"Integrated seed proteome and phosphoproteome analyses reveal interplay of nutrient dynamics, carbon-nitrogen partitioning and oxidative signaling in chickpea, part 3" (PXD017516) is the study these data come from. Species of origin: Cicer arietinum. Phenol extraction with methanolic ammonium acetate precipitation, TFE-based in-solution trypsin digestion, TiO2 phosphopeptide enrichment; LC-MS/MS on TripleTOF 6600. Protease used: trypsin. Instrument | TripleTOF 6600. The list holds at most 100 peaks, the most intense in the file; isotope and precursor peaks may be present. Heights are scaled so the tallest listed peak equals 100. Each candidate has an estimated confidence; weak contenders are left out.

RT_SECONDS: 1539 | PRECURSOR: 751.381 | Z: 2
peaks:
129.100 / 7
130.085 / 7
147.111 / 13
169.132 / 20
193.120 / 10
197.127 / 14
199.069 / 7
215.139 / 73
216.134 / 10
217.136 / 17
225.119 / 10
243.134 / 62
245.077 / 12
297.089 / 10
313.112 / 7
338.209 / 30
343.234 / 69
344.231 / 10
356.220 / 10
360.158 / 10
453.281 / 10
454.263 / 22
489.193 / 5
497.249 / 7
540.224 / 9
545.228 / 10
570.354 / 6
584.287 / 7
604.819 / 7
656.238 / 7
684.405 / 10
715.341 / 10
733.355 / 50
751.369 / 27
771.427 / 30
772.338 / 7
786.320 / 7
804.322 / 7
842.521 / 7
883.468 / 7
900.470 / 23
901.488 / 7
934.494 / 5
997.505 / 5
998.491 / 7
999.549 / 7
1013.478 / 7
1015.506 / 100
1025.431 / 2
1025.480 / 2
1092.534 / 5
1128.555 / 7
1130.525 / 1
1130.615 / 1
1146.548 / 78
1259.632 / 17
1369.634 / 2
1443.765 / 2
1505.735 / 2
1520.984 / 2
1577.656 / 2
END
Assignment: EILMDESNVQPVK
Assignment confidence: 0.99
Modifications: none; Calculated mass: 1500.7494 Da; Matched intensity: 68%; Cleavages seen: 9 of 12; Protein's organism: Cicer arietinum; Precursor neutral mass: 1500.747 Da; Residues the ladder does not order: E1-I2, V9-Q10, P11-V12
Marked peaks: y1 (147.111), y3 (343.234), y5 (570.354), y6 (684.405), y7 (771.427), y8 (900.470), y9 (1015.506), y10 (1146.548), y11 (1259.632), b2 (243.134), b3 (356.220), y1-NH3 (130.085), y4-H2O (453.281), y4-NH3 (454.263), y9-H2O (997.505), y9-NH3 (998.491), y10-H2O (1128.555), b3-H2O (338.209), b9-H2O (1013.478), a2 (215.139), int PV-CO (169.132), int PV (197.127), int DE (245.077), int LMD (360.158)